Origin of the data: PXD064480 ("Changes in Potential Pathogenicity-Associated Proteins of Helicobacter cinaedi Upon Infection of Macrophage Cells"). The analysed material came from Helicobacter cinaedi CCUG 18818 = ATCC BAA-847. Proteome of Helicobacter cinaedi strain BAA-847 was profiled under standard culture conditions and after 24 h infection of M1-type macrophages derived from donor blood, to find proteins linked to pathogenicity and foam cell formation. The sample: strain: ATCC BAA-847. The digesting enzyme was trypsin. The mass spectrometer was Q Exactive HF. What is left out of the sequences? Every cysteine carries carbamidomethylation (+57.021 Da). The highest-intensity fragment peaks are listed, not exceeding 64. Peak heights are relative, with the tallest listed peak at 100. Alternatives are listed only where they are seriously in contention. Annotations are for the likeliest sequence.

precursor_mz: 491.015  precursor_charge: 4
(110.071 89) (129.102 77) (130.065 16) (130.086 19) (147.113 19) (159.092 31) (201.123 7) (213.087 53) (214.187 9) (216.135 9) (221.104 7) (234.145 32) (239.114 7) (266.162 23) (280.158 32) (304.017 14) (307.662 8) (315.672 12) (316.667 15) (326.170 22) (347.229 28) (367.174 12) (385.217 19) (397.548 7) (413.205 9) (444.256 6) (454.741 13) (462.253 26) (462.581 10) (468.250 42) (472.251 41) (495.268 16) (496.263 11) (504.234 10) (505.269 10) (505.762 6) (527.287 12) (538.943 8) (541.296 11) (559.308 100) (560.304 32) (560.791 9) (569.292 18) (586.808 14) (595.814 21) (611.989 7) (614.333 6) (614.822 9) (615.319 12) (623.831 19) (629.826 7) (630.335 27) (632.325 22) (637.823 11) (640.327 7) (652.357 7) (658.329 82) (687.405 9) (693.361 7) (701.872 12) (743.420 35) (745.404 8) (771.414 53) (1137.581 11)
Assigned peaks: 147.113 (y1); 234.145 (y2); 347.229 (y3); 462.253 (y4); 559.308 (y5); 280.158 (y5^2+); 687.405 (y6); 527.287 (y9^2+); 595.814 (y10^2+); 397.548 (y10^3+); 652.357 (y11^2+); 745.404 (y12^2+); 385.217 (b3); 472.251 (b4); 658.329 (b5); 771.414 (b6); 454.741 (b7^2+); 505.269 (b8^2+); 1137.581 (b9); 569.292 (b9^2+); 637.823 (b10^2+); 701.872 (b11^2+); 468.250 (b11^3+); 538.943 (b13^3+); 129.102 (y1-H2O); 130.086 (y1-NH3); 216.135 (y2-H2O); 541.296 (y5-H2O); 586.808 (y10-H2O^2+); 640.327 (b5-H2O); 496.263 (b8-H2O^2+); 693.361 (b11-NH3^2+); 444.256 (a4); 630.335 (a5); 743.420 (a6); 201.123 (int IS); 213.087 (int PD); 221.104 (int HT-H2O); 239.114 (int HT); 266.162 (int HK); 326.170 (int PDI); 367.174 (int HTQ); 413.205 (int PDIS); 495.268 (int TQHK); 504.234 (int HTQH); 110.071 (immonium H); 159.092 (immonium W)
Likeliest peptide: RVESWIHTQHKPDISK, 99%
Theoretical neutral mass: 1960.0279 Da | Cleavages seen: 13 of 15 | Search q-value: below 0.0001 | Source protein: Fumarate reductase iron-sulfur subunit (frdB, A0AAI8MPD6) | Species: Helicobacter cinaedi | Precursor neutral mass: 1960.031 Da